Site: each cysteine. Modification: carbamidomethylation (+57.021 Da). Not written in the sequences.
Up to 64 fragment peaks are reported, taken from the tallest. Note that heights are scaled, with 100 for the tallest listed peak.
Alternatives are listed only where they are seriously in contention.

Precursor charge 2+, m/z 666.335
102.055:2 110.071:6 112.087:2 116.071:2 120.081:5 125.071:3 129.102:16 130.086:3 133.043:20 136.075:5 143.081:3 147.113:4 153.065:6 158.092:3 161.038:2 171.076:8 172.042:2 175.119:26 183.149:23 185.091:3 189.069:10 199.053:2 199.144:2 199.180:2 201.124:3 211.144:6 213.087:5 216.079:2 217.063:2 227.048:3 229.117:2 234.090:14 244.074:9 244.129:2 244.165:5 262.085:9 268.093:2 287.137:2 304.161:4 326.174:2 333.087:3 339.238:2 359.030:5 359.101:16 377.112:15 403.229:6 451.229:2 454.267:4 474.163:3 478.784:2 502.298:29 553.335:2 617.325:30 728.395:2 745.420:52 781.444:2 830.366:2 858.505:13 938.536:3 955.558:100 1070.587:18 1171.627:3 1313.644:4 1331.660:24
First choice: CTDPIKDVVER (prob. 0.99)
Modified residues: only the fixed ones
Molecular formula: C55H94N16O20S
Monoisotopic mass: 1330.6551 Da
Explained intensity: 81%
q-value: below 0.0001
Order not fixed by the main ion series: none
Assigned peaks: {"imm. E": 102.055, "imm. R-NH3": 112.087, "a1": 133.043, "y1-NH3": 158.092, "y1": 175.119, "int(PI-CO)": 183.149, "int(DP-CO)": 185.091, "int(VV)": 199.144, "int(VE-CO)": 201.124, "int(PI)": 211.144, "int(DP)": 213.087, "int(VE)": 229.117, "a2": 234.090, "b2-H2O": 244.074, "int(KD)": 244.129, "b2": 262.085, "y2-NH3": 287.137, "y2": 304.161, "int(DPI)": 326.174, "int(PIK)": 339.238, "b3-H2O": 359.101, "b3": 377.112, "y3": 403.229, "int(DPIK)": 454.267, "b4": 474.163, "y4": 502.298, "int(PIKDV)": 553.335, "y5": 617.325, "y6-NH3": 728.395, "y6": 745.420, "b7": 830.366, "y7": 858.505, "y8-NH3": 938.536, "y8": 955.558, "y9": 1070.587, "y10": 1171.627, "precursor": 1331.660}

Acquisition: The analysed material came from Schistosoma mansoni. Conditions of this sample: material: male posterior third (back end); time: adult, 45 days after mouse infection; sex: male. Cleaved with trypsin.